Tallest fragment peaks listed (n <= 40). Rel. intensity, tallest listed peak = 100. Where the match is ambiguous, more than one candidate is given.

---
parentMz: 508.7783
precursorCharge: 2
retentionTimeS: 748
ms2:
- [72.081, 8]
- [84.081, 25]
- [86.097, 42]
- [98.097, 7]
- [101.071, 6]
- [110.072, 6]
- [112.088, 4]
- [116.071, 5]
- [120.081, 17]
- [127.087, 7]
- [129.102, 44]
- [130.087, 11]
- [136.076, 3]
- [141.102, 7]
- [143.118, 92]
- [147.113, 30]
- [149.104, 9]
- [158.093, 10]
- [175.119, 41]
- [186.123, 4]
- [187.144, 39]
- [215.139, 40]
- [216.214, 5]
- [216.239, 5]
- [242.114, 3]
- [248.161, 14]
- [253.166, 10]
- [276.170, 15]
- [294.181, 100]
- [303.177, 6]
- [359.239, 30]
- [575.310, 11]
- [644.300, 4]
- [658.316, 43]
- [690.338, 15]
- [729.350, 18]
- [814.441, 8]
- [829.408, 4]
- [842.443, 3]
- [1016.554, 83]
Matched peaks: 175.12: y_1 +R; 359.24: y_3 +AL; 575.31: y_5 +TD; 690.34: y_6 +D; 658.32: b_5; 729.35: b_6 +A; 842.44: b_7 +L; 158.09: y_1-NH3; 829.41: y_7-NH3; 143.12: a_1; 814.44: a_7; 86.10: imm(L/I); 112.09: imm(R-NH3)
Proposed peptide: [+57.0215]-IRDTDALR
Conf.: 0.55
Other contenders: none
Precursor neutral mass: 1015.542 Da

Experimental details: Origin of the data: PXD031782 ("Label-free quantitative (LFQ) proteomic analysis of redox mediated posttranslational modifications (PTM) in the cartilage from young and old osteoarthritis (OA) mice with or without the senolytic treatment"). Biological source: Mus musculus. Sample details: strain: C57BL/6; material: knee joint cartilage; health: osteoarthritis (anterior cruciate ligament transection). The digest was prepared with trypsin. The mass spectrometer used for acquisition was Q Exactive HF.